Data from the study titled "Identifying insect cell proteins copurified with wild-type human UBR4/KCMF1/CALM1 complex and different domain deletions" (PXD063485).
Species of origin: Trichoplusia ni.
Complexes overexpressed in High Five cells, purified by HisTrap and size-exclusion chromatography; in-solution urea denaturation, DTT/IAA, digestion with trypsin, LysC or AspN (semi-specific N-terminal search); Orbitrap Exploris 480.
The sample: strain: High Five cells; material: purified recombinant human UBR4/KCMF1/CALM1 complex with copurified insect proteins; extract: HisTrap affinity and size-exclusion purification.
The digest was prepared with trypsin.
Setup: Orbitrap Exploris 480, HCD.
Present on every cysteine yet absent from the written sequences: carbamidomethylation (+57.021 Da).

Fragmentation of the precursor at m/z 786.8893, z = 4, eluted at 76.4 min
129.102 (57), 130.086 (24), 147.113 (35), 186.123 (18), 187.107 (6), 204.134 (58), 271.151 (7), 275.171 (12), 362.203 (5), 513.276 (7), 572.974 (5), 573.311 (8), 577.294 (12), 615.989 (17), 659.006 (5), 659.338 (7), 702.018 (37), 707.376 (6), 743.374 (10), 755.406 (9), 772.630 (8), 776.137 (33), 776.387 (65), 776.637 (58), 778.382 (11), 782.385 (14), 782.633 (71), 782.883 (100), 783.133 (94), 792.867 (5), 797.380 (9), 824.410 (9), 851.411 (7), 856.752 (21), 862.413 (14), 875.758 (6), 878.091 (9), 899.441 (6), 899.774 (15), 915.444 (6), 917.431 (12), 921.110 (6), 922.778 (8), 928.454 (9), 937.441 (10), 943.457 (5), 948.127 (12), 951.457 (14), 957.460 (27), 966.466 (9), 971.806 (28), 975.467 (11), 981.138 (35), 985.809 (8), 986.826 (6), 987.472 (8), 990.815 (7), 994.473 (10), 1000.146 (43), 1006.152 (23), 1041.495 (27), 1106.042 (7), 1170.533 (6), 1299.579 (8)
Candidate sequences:
  (+43.01)-ARIELENGDEEERFAAVVRPQDGASSAGK (prob. 0.75)
Precursor neutral mass: 3143.528 Da
Annotation: 147.113 is y1; 204.134 is y2; 275.171 is y3; 362.203 is y4; 577.294 is y7; 917.431 is y10; 707.376 is y15^2; 572.974 is y17^3; 615.989 is y18^3; 659.006 is y19^3; 702.018 is y20^3; 797.380 is y23^3; 878.091 is y25^3; 921.110 is y26^3; 271.151 is b2; 513.276 is b4; 755.406 is b6; 1041.495 is b9; 1170.533 is b10; 1299.579 is b11; 792.867 is b13^2; 937.441 is b16^2; 743.374 is b19^3; 856.752 is b22^3; 875.758 is b23^3; 899.441 is b24^3; 928.454 is b25^3; 957.460 is b26^3; 981.138 is b27^3; 1000.146 is b28^3; 129.102 is y1-18; 130.086 is y1-17; 186.123 is y2-18; 187.107 is y2-17; 1106.042 is b19-17^2; 782.385 is p-18^4; 782.633 is p-17^4; 573.311 is y17^3 iso1; 659.338 is y19^3 iso1; 782.883 is p-17^4 iso1; 783.133 is p-17^4 iso2; 899.774 is b24^3 iso1